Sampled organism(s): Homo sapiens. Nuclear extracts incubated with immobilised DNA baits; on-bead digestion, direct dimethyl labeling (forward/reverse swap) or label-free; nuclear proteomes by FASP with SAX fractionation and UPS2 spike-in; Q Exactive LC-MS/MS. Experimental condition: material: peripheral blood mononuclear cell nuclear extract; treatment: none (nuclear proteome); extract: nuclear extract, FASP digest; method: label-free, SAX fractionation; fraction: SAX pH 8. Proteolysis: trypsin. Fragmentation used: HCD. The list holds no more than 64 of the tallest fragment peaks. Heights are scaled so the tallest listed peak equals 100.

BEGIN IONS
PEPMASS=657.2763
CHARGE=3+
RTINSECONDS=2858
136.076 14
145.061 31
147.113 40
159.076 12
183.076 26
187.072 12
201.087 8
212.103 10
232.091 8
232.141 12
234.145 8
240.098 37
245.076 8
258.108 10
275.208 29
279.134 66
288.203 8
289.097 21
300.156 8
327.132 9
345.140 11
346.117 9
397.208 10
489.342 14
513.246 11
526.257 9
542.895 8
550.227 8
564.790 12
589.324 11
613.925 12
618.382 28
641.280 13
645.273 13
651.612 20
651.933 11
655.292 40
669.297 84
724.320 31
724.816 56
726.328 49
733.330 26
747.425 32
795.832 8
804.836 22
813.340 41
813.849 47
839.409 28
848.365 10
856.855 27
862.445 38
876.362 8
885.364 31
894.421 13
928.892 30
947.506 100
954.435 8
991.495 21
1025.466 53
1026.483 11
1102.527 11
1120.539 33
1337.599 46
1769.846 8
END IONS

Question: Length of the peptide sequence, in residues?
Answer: The peptide has 17 residues.

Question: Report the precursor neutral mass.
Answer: Using (m/z − 1.00728) × 3, the mass is 1968.807 Da.

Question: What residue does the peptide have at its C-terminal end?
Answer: K, lysine.

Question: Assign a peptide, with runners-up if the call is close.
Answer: (ac)-ASGSC(cam)QGC(cam)EEDEETLKK
Reliability: 0.99

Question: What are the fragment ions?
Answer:
y11^2: 669.297
y12-17^2: 724.816
y13^2 13C: 813.849
y11: 1337.599
y13^2: 813.340
y1: 147.113
y7: 862.445
b3-18: 240.098
y9: 1120.539
y6: 747.425
SG internal: 145.061
y12-18^2: 724.320
y15^2: 885.364
y16^2: 928.892
y2: 275.208
y5: 618.382
y14^2: 856.855
y12^2: 733.330
b2-18: 183.076
y13-17^2: 804.836
y8: 991.495
C(cam)Q internal: 289.097
y4: 489.342
y9-18: 1102.527
b4: 345.140
b3: 258.108
b4-18: 327.132
C(cam)QG internal: 346.117
ED internal: 245.076
SGS internal: 232.091
y15-18^2: 876.362
b2: 201.087

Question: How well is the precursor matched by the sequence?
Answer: The error is +1.5 ppm, given a calculated m/z of 657.2753.

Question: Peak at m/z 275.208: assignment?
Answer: Ion: y2. m/z: 275.208. Corresponds to the last 2 residues (KK), charge 1+.

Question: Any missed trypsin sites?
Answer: 1, namely after K16.